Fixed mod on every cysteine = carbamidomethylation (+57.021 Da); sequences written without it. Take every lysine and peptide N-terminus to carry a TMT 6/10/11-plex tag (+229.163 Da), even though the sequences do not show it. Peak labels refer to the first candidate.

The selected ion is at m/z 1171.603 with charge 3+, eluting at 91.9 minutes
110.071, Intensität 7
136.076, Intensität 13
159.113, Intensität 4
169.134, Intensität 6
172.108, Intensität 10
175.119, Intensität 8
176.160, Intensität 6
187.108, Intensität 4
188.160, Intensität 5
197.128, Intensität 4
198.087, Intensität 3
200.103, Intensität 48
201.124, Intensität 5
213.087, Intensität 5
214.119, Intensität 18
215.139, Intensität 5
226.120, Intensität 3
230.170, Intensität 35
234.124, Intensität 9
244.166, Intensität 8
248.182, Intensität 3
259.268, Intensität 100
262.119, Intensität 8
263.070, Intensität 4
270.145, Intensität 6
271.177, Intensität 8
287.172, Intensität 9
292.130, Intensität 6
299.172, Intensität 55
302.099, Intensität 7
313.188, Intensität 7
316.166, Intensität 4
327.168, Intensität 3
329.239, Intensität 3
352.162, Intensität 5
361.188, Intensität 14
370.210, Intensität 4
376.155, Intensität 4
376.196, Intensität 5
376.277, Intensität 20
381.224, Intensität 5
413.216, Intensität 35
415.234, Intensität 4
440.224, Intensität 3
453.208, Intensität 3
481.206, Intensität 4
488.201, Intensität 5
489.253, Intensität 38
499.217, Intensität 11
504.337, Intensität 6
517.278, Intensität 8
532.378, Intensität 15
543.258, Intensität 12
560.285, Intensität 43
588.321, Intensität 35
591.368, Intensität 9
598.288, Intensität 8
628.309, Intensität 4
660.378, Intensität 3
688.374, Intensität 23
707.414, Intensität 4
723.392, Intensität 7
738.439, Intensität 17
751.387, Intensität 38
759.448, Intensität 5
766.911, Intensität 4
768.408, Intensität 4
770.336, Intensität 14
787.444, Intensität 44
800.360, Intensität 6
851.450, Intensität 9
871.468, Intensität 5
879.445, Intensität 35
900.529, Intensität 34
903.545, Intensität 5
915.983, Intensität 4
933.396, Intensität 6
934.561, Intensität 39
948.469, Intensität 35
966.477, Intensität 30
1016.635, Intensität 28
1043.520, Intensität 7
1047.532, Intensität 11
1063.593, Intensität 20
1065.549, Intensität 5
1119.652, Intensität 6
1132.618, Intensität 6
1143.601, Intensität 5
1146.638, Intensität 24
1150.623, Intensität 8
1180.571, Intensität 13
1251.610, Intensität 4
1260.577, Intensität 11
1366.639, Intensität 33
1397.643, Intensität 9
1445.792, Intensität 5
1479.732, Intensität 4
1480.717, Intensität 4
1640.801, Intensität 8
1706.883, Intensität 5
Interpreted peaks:
* 175.119 = y1 +R
* 532.378 = y2 +K
* 903.545 = y5 +EIE
* 1016.635 = y6 +I
* 1445.792 = y10
* 723.392 = y10(2+)
* 766.911 = y11(2+) +S
* 1706.883 = y13 +SS
* 489.253 = b3 +SGD
* 588.321 = b4 +V
* 751.387 = b5 +Y
* 879.445 = b6 +Q
* 966.477 = b7 +S
* 1065.549 = b8 +V
* 1180.571 = b9 +D
* 1251.610 = b10 +A
* 1366.639 = b11 +D
* 1479.732 = b12 +L
* 948.469 = b7-18
* 1047.532 = b8-18
* 851.450 = a6
* 302.099 = DAD internal
* 136.076 = Y immonium
* 230.170 = whole tag
Candidate peptides:
1) SGDVYQSVDADLITLSSSGQEDIEIEKR - 99%
Modifications: only the fixed ones | Explained intensity: 32% | Bonds covered: 17 of 27 | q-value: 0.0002 | Source protein: Uncharacterized protein YhfM (yhfM, O07611) | Protein positions: 25-52 | Taxon: Bacillus subtilis | Order not fixed by the main ion series: S1-D3, I13-L15, G19-D22, E24-E26

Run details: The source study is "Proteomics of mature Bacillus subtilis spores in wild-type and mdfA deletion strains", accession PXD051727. Biological source: Bacillus subtilis PY79. Conditions of this sample: strain: PY79; material: mature spores; extract: high pH reversed-phase peptide fraction; fraction: 2. For digestion, trypsin was used. Spectra were acquired on Orbitrap Fusion.